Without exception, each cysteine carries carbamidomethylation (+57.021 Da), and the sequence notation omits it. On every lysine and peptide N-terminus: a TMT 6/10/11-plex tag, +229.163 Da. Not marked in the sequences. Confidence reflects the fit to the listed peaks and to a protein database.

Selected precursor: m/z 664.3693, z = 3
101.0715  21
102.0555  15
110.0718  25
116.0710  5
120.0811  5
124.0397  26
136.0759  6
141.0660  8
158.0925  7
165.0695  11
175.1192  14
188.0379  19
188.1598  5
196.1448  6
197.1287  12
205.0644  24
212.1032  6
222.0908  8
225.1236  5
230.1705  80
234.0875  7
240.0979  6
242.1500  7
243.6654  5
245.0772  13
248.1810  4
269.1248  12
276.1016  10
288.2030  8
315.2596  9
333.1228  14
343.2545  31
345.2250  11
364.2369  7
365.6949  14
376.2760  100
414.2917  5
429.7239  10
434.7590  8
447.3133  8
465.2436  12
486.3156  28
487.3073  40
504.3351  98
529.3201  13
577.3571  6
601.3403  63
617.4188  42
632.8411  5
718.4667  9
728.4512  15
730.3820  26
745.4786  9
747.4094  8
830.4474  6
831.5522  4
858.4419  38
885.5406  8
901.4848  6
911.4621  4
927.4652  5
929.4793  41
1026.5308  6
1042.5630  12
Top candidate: IE(+14.02)DEQALGM(+15.99)QLQK
Confidence: fairly high
Modifications: methylation on E2 and oxidation on M9
Chemical formula: C80[13C]8H149N19[15N]2O28S
Calculated mass: 1990.0811 Da
Precursor error: +2.5 ppm
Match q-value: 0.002
Matched peaks:
101.0715  21 <immonium Q>
102.0555  15 <immonium E>
110.0718  25 <?>
116.0710  5 <?>
120.0811  5 <?>
124.0397  26 <?>
136.0759  6 <?>
141.0660  8 <?>
158.0925  7 <?>
165.0695  11 <?>
175.1192  14 <?>
188.0379  19 <?>
188.1598  5 <?>
196.1448  6 <?>
197.1287  12 <?>
205.0644  24 <int GM(+15.99)>
212.1032  6 <?>
222.0908  8 <?>
225.1236  5 <?>
230.1705  80 <cleaved tag>
234.0875  7 <?>
240.0979  6 <?>
242.1500  7 <int QL>
243.6654  5 <?>
245.0772  13 <int DE>
248.1810  4 <?>
269.1248  12 <?>
276.1016  10 <int M(+15.99)Q>
288.2030  8 <?>
315.2596  9 <a1>
333.1228  14 <int GM(+15.99)Q>
343.2545  31 <b1>
345.2250  11 <?>
364.2369  7 <?>
365.6949  14 <?>
376.2760  100 <y1>
414.2917  5 <?>
429.7239  10 <?>
434.7590  8 <?>
447.3133  8 <?>
465.2436  12 <?>
486.3156  28 <b2>
487.3073  40 <y2-NH3>
504.3351  98 <y2>
529.3201  13 <?>
577.3571  6 <?>
601.3403  63 <b3>
617.4188  42 <y3>
632.8411  5 <?>
718.4667  9 <?>
728.4512  15 <y4-NH3>
730.3820  26 <b4>
745.4786  9 <y4>
747.4094  8 <?>
830.4474  6 <a5>
831.5522  4 <?>
858.4419  38 <b5>
885.5406  8 <y6-CH4SO>
901.4848  6 <a6>
911.4621  4 <b6-H2O>
927.4652  5 <?>
929.4793  41 <b6>
1026.5308  6 <?>
1042.5630  12 <b7>

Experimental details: Sample species: Mus musculus. Experimental condition: strain: C57BL/6 background; material: tibialis anterior muscle; health: mixed: healthy and Duchenne muscular dystrophy models; time: 80 weeks of age; multiplexed genotypes: wild type, mdx, mdx52 (3 mice each); fraction: IEF fraction 38. For digestion, trypsin was used. Instrument used: Q Exactive. Fragmentation used: HCD.